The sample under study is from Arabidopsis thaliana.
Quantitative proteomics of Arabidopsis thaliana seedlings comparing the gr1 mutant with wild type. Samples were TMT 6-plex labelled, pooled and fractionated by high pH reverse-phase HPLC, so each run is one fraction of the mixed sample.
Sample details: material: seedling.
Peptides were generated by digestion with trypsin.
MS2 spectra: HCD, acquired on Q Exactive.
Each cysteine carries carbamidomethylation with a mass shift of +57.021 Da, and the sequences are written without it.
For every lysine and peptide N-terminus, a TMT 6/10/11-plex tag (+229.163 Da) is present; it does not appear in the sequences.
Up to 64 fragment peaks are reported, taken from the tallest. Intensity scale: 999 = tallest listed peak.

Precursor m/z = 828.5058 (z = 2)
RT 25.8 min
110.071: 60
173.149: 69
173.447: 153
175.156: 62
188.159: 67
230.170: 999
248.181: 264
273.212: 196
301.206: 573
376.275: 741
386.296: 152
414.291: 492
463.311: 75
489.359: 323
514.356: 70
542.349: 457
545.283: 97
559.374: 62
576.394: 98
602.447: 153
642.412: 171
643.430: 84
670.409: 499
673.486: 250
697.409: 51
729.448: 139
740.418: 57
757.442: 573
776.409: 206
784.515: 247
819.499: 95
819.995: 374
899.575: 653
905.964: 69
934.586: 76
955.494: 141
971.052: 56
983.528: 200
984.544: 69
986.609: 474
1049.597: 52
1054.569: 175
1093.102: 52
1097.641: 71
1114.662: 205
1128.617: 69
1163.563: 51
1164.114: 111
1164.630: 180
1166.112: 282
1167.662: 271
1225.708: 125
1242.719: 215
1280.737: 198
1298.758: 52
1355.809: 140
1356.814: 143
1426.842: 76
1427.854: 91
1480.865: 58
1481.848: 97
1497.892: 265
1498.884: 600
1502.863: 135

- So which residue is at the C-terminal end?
  K, lysine.

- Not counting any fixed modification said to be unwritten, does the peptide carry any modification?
  No modifications to list.

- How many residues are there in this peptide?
  11 amino acid residues.

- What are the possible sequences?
  AIQQSPEALLK [99%]

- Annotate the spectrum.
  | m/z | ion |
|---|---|
| 230.170 | whole tag |
| 376.275 | y1 |
| 899.575 | y6 |
| 301.206 | b1 |
| 757.442 | b5 |
| 670.409 | b4 |
| 414.291 | b2 |
| 986.609 | y7 |
| 542.349 | b3 |
| 819.995 | parent-NH3^2 |
| 489.359 | y2 |
| 1167.662 | b9 |
| 673.486 | y4 |
| 784.515 | y5-H2O |
| 1242.719 | y9 |
| 1114.662 | y8 |
| 983.528 | b7 |
| 1280.737 | b10 |
| 273.212 | a1 |
| 1054.569 | b8 |
| 642.412 | a4 |
| 602.447 | y3 |
| 386.296 | a2 |
| 1356.814 | y10 13C |
| 1355.809 | y10 |
| 729.448 | a5 |
| 1225.708 | y9-NH3 |
| 819.499 | parent-H2O^2 |
| 1097.641 | y8-NH3 |
| 514.356 | a3 |
| 740.418 | b5-NH3 |

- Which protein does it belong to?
  Proteinaceous RNase P 1, chloroplastic/mitochondrial (PRORP1, Q66GI4), residues 91 to 101.

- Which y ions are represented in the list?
  y1, y2, y3, y4, y6, y7, y8, y9 and y10.

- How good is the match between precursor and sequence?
  theoretical_mz=828.5085; error=-3.2 ppm.